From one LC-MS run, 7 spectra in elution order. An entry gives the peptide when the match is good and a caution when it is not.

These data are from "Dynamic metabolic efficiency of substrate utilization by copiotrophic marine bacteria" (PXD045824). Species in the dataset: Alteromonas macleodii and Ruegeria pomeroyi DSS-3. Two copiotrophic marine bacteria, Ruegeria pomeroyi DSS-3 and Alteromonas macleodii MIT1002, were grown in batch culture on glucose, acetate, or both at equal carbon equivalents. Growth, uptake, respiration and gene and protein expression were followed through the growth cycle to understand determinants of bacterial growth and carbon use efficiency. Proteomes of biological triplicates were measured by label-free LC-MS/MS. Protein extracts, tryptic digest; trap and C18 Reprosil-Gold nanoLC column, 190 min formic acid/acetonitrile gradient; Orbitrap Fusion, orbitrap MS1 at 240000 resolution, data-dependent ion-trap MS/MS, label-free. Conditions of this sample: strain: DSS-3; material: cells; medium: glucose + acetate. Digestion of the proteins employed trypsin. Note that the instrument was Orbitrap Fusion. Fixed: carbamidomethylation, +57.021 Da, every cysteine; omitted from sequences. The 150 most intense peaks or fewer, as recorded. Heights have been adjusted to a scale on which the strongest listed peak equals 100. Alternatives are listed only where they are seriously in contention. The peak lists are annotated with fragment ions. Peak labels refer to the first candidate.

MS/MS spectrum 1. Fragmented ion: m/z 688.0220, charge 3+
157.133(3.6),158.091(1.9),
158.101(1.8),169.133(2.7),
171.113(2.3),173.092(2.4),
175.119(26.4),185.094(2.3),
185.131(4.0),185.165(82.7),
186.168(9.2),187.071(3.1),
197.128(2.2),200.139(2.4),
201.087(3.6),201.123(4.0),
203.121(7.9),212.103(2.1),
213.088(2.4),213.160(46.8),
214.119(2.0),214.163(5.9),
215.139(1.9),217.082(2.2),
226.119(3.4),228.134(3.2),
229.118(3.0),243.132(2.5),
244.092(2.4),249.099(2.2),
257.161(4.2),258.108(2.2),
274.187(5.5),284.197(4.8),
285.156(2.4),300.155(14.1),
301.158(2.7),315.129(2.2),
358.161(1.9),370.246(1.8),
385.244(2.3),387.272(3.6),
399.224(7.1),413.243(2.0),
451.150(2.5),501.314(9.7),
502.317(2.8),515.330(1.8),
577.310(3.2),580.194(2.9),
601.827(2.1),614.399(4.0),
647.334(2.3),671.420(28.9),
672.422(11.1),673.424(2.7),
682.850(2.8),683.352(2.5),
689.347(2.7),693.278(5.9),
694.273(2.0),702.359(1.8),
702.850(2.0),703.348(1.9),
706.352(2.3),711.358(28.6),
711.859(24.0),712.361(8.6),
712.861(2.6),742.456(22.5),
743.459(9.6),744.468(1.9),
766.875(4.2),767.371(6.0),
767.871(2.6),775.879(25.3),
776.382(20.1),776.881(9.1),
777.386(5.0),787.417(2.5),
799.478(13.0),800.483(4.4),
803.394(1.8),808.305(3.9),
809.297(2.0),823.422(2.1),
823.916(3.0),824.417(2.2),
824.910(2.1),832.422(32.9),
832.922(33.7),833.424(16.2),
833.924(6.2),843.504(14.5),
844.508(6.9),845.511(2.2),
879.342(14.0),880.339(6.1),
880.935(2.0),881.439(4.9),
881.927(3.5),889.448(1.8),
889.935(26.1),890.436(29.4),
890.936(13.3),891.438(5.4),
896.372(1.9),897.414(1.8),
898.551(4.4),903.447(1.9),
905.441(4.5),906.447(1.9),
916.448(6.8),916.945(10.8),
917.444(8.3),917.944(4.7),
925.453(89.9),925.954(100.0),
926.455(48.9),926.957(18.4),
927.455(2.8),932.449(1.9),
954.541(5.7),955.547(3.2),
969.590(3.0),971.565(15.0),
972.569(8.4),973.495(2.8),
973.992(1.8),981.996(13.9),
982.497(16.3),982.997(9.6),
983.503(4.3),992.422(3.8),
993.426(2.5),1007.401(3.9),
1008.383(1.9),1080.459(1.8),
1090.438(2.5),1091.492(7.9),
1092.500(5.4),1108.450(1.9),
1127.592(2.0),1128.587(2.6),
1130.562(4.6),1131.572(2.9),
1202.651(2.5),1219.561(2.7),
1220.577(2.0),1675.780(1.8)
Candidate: unknown

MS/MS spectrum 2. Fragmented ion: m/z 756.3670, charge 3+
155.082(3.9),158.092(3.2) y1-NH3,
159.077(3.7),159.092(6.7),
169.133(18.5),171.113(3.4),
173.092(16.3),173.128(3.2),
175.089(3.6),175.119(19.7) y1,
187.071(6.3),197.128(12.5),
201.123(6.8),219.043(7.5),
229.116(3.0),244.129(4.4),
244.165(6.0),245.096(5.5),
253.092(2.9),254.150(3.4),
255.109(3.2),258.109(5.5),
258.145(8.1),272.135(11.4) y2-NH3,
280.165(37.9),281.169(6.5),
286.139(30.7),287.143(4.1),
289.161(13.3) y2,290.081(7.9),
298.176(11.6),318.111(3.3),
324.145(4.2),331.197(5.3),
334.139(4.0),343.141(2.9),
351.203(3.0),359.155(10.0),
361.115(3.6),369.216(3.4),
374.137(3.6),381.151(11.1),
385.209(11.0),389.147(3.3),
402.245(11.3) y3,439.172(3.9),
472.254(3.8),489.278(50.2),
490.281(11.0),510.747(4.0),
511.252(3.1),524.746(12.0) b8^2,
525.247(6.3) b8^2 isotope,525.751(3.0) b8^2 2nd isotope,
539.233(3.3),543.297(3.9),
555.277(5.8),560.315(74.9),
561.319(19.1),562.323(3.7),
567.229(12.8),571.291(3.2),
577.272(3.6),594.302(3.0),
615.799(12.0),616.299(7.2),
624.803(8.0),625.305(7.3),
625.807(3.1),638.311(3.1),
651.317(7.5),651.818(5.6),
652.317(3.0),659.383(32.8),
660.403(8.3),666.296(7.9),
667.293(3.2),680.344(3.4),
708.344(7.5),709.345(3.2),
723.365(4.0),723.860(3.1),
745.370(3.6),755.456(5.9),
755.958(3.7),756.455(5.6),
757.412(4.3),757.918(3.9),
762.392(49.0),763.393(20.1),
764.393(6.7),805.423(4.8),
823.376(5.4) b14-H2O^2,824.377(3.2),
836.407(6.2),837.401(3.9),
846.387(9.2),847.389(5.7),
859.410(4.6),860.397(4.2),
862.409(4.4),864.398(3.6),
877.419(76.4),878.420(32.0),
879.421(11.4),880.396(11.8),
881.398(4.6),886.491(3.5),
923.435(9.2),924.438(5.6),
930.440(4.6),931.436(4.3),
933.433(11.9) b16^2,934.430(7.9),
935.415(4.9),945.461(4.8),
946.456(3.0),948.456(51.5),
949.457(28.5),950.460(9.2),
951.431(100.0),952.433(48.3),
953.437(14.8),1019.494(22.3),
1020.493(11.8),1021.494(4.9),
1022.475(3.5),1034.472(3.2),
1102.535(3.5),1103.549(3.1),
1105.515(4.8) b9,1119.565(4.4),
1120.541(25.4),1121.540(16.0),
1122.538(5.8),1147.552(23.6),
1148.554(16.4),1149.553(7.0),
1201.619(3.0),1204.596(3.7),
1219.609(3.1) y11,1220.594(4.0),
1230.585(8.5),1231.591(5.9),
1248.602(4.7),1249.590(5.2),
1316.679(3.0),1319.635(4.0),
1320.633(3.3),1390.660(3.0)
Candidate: NRRIFDMDGNDVTETTLNR
Conf.: 30%
Other candidates: n/a

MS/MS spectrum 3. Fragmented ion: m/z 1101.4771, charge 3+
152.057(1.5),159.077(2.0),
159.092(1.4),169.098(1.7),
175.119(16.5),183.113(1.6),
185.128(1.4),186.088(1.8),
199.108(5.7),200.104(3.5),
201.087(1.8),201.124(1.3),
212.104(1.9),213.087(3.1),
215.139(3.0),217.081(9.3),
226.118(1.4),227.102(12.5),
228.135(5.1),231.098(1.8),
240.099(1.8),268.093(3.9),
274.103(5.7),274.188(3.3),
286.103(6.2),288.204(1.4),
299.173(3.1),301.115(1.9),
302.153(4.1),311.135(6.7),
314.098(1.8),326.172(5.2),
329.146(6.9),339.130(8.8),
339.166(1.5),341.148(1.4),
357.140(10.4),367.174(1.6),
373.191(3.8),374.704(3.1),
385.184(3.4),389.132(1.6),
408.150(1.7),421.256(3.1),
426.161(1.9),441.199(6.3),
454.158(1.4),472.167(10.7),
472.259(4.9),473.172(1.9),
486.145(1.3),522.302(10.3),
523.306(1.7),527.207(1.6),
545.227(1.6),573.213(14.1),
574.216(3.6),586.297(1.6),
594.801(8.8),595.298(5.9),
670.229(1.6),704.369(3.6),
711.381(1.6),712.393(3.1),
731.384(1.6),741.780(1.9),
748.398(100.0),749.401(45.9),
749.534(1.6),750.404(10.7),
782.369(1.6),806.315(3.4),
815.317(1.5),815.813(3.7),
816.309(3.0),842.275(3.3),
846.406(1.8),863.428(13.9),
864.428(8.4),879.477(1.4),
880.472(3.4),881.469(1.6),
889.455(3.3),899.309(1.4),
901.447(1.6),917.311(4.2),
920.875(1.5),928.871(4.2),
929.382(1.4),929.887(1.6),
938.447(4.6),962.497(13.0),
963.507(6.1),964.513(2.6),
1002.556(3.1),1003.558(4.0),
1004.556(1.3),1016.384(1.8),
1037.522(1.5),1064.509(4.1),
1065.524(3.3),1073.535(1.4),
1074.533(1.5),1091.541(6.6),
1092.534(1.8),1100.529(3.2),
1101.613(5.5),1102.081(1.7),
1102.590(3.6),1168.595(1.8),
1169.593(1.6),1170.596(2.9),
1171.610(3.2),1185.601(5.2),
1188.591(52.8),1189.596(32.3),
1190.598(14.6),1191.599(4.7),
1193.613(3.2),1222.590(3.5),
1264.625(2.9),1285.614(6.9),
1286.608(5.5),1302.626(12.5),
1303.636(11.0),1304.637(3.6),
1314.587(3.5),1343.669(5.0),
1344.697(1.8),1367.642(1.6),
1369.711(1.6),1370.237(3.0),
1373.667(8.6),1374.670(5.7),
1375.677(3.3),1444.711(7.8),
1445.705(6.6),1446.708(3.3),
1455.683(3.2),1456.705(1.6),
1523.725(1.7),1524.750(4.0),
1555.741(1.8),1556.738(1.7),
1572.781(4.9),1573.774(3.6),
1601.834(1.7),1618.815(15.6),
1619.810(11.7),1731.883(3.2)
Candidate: unknown

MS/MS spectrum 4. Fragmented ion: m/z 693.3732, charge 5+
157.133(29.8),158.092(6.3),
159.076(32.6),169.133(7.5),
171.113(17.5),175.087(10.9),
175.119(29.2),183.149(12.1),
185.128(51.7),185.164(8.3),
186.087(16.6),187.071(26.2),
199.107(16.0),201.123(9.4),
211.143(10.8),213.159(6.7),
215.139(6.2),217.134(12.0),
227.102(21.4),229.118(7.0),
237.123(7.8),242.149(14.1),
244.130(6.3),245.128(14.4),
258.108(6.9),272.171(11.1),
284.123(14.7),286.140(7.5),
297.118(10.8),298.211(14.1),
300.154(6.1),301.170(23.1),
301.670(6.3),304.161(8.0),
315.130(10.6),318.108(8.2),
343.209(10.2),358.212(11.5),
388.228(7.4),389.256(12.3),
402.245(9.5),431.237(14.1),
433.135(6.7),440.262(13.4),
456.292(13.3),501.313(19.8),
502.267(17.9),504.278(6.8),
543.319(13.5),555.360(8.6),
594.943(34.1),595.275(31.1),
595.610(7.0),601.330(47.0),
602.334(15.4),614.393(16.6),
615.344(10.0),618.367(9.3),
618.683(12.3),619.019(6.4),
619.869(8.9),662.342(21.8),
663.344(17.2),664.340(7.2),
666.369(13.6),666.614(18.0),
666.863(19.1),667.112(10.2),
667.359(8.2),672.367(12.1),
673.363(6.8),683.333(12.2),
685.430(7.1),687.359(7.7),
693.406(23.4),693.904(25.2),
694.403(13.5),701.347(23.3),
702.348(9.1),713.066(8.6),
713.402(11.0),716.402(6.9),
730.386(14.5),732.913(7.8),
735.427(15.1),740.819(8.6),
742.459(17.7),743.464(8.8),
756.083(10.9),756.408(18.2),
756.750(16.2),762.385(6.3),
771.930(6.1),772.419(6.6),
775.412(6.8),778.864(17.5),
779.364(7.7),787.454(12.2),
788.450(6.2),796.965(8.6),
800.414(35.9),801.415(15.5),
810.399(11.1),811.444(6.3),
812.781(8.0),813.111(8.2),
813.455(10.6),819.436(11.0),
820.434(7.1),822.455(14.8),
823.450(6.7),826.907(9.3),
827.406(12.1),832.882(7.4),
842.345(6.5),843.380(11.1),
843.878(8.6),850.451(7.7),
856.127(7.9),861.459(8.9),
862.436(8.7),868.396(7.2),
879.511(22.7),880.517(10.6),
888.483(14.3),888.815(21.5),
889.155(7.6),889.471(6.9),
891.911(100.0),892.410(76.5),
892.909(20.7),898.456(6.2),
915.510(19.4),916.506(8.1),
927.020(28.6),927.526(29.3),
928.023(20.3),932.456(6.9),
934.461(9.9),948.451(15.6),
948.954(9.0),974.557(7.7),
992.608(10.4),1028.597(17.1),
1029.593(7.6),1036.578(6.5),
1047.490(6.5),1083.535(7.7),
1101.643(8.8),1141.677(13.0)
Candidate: no confident match

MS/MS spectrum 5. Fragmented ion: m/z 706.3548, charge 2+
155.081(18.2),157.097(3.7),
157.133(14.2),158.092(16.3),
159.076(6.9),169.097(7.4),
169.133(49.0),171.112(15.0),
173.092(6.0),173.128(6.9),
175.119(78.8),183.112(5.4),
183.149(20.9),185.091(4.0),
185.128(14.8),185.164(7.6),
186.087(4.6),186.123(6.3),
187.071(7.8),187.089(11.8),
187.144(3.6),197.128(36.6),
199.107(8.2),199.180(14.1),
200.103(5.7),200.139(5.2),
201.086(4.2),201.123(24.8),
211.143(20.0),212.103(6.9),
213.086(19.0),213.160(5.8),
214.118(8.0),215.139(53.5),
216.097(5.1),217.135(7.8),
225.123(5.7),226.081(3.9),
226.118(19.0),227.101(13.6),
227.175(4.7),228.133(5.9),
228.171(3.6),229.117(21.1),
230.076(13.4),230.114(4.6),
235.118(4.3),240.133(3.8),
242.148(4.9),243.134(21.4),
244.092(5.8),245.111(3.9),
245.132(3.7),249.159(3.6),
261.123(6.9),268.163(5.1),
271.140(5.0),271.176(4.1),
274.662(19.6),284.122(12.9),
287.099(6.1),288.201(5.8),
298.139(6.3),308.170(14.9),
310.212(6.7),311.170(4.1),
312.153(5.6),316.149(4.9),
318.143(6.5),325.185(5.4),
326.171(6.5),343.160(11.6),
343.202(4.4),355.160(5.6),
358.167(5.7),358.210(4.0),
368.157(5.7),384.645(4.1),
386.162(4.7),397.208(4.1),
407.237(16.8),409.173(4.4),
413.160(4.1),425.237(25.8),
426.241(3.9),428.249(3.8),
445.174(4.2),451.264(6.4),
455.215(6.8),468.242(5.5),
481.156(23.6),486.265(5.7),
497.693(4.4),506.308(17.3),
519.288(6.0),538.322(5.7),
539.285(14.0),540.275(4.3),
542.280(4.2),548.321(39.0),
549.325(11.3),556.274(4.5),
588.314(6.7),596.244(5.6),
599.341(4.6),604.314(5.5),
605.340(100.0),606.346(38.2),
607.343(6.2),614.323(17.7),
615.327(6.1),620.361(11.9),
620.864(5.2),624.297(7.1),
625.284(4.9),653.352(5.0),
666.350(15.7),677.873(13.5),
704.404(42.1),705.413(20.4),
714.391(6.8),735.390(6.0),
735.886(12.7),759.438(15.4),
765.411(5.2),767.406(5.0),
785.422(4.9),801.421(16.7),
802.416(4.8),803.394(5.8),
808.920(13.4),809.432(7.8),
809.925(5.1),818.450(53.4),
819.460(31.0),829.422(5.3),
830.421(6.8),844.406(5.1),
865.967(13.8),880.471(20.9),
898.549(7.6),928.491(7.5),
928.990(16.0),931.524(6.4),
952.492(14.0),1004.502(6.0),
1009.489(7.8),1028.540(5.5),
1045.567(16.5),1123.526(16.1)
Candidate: no peptide assigned

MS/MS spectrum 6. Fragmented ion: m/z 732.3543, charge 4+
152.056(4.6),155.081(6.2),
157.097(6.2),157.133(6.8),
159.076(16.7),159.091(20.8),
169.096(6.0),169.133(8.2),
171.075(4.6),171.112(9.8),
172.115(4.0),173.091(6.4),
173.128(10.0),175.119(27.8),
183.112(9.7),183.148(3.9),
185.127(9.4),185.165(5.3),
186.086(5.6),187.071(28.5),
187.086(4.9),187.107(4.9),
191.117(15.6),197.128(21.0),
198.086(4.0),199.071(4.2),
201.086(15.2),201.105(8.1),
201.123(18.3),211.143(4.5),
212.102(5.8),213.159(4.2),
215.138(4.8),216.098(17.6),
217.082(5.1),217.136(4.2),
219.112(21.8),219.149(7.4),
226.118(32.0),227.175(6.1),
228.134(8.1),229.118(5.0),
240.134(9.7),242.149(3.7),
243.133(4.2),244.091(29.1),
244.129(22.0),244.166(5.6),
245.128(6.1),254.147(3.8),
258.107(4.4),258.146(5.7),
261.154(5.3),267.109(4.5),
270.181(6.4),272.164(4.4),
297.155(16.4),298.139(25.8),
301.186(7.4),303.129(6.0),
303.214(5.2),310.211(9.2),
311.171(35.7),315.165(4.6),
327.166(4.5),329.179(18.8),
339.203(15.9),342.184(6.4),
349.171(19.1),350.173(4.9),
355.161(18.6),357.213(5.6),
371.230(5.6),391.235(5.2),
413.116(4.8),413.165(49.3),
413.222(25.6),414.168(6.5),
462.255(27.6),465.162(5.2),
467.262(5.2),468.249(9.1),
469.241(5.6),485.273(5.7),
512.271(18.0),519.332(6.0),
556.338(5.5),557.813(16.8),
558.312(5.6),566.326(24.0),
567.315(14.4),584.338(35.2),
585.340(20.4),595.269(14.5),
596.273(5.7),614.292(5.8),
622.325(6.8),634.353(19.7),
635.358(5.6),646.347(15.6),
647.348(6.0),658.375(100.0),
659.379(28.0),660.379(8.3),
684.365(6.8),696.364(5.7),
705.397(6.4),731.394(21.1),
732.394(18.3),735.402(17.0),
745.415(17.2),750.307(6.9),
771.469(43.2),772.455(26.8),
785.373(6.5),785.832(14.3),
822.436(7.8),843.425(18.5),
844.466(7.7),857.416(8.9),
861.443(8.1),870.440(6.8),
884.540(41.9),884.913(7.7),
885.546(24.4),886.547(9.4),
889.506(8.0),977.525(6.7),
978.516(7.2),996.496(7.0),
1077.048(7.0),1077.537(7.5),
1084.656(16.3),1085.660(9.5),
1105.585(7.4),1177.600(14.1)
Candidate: no reliable match
Several fragments fit a peptide of similar m/z: QSVGLVPAEDLSLLLPVLSDK/3 at m/z 731.75, with 216.10 b2 | 315.17 b3 | 349.17 y3 | 462.26 y4 | 485.27 b5 | 584.34 b6 | 658.38 y6 | 884.54 y8 | 996.50 b10 | 1084.66 y10

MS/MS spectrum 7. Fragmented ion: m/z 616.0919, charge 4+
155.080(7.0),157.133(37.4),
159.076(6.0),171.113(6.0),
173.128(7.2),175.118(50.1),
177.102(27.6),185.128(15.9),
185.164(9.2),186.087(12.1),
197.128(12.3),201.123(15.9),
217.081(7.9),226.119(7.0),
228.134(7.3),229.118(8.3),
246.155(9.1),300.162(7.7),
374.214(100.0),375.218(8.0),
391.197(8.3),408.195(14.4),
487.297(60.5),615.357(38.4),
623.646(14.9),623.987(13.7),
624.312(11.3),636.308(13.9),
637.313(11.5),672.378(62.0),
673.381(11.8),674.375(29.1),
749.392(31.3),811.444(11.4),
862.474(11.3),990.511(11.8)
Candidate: unassigned